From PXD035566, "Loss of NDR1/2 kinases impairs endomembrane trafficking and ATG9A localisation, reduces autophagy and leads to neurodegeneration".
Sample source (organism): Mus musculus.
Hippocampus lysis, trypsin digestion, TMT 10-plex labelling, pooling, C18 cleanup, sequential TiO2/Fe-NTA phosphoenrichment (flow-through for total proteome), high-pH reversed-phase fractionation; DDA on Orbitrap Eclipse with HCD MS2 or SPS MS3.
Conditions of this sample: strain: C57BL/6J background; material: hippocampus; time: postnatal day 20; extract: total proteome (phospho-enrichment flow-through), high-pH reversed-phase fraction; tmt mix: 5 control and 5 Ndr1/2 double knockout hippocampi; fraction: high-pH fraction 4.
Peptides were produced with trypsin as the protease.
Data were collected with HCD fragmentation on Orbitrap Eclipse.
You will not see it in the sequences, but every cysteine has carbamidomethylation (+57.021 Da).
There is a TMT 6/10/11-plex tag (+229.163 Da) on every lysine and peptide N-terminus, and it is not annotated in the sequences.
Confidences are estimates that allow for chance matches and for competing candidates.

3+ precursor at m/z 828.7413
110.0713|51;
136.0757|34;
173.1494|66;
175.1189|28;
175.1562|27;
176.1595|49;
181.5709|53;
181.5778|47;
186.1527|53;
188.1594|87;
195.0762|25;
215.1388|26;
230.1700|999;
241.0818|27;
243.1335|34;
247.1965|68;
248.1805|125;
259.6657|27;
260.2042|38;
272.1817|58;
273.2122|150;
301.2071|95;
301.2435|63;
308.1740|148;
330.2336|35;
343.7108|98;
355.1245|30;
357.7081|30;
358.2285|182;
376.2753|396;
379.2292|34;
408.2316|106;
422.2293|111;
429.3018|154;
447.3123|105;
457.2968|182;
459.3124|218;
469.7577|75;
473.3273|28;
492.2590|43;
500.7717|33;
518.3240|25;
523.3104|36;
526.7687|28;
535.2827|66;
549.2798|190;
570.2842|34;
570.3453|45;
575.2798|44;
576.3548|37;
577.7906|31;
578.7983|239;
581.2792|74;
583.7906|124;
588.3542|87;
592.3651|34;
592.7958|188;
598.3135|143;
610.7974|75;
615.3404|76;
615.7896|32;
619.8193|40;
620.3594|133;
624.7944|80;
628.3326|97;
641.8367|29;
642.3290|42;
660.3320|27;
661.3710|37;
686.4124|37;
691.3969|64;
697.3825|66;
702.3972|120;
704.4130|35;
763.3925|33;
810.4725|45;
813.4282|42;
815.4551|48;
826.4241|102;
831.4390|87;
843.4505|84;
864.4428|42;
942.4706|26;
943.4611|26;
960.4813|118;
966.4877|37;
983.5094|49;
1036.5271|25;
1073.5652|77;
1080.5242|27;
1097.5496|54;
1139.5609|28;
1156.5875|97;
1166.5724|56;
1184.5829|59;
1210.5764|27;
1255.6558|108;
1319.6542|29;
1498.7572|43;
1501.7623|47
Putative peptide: NRDVEM[+15.9949]GNSVIEENEM[+15.9949]K
Match probability: 0.90
Also possible: n/a
Mass error: -0.7 ppm | Intensity explained: 41% | Cleavages seen: 7 of 16 | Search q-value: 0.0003 | Protein match: Excitatory amino acid transporter 1 (Slc1a3, P56564) | Residues whose order the peaks leave open: N1-D3, M6-N8, V10-E15
Annotated peaks: 230.1700 [cleaved tag] | 308.1740 [b(3)^2] | 357.7081 [b(4)^2] | 376.2753 [y(1)] | 422.2293 [b(5)^2] | 459.3124 [y(2)-CH4SO] | 523.3104 [y(2)] | 581.2792 [b(8)^2] | 588.3542 [y(3)-CH4SO] | 598.3135 [b(3)-NH3] | 615.3404 [b(3)] | 615.7896 [b(9)-H2O^2] | 624.7944 [b(9)^2] | 697.3825 [b(4)-NH3] | 702.3972 [y(4)-CH4SO] | 815.4551 [a(5)] | 826.4241 [b(5)-NH3] | 831.4390 [y(5)-CH4SO] | 843.4505 [b(5)] | 960.4813 [y(6)-CH4SO] | 983.5094 [b(7)-CH4SO] | 1073.5652 [y(7)-CH4SO] | 1097.5496 [b(8)-CH4SO] | 1184.5829 [b(9)-CH4SO]